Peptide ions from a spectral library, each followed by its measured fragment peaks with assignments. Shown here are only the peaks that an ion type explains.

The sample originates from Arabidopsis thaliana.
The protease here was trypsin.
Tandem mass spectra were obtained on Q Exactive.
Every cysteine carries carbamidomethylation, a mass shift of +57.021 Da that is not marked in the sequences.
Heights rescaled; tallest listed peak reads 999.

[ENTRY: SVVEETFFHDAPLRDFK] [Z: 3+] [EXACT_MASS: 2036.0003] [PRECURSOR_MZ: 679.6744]
moz 1245.639; int 166; assignment y10
moz 1098.575; int 332; assignment y9
moz 961.512; int 285; assignment y8
moz 926.454; int 105; assignment y15++ isotope
moz 925.959; int 60; assignment y15++
moz 876.425; int 20; assignment y14++
moz 867.919; int 60; assignment y14-NH3++
moz 846.482; int 551; assignment y7
moz 775.448; int 270; assignment y6
moz 747.388; int 38; assignment y12++
moz 549.784; int 71; assignment y9++
moz 294.181; int 122; assignment y2
moz 253.093; int 50; assignment internal HD
moz 229.119; int 166; assignment internal VE
moz 201.123; int 171; assignment internal VE-CO
moz 187.108; int 345; assignment b2
moz 159.113; int 999; assignment a2
moz 147.113; int 193; assignment y1
Reliability: 0.99

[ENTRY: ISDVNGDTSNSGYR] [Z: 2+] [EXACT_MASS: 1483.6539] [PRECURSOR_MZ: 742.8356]
moz 1371.580; int 126; assignment y13
moz 1284.550; int 37; assignment y12
moz 1169.512; int 136; assignment y11
moz 1070.445; int 999; assignment y10
moz 1053.428; int 210; assignment y10-NH3
moz 956.408; int 626; assignment y9
moz 899.389; int 100; assignment y8
moz 784.359; int 791; assignment y7
moz 683.312; int 238; assignment y6
moz 596.279; int 80; assignment y5
moz 482.239; int 35; assignment y4
moz 395.202; int 39; assignment y3
moz 321.154; int 36; assignment y2-NH3
moz 316.150; int 611; assignment b3
moz 298.140; int 482; assignment b3-H2O
moz 203.066; int 40; assignment internal SD
moz 201.124; int 219; assignment b2
moz 183.112; int 148; assignment b2-H2O
moz 175.119; int 680; assignment y1
moz 173.128; int 210; assignment a2
moz 158.093; int 71; assignment y1-NH3
moz 136.076; int 301; assignment imm(Y)
moz 112.087; int 89; assignment imm(R-NH3)
Reliability: 0.99